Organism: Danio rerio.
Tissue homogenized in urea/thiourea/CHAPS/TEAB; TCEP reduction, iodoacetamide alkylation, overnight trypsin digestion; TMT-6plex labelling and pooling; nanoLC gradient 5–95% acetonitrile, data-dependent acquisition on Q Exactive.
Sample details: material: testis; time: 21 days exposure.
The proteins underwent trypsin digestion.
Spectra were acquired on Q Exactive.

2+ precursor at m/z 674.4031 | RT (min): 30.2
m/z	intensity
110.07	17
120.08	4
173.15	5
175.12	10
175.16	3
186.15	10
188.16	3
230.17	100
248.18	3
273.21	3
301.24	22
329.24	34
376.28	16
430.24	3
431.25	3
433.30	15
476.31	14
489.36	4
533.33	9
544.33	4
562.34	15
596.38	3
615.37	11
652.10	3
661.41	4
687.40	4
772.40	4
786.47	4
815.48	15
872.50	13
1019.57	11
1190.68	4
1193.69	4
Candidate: [+229.1629]-VFGPGVEGK[+229.1629], 99%
PTMs: a TMT 6/10/11-plex tag on the N-terminus and a TMT 6/10/11-plex tag on K9 | Chemical formula: C57[13C]8H104N12[15N]2O16 | Matched intensity: 75% | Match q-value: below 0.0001 | Protein match: Filamin-A isoform X1 (flna, A0A8M3AYA1)
Assigned peaks:
120.08 Imm-F
230.17 cleaved tag
301.24 a1
329.24 b1
376.28 y1
433.30 y2
476.31 b2
533.33 b3
544.33 y3-H2O
562.34 y3
661.41 y4
687.40 b5
786.47 b6
815.48 y6
872.50 y7
1019.57 y8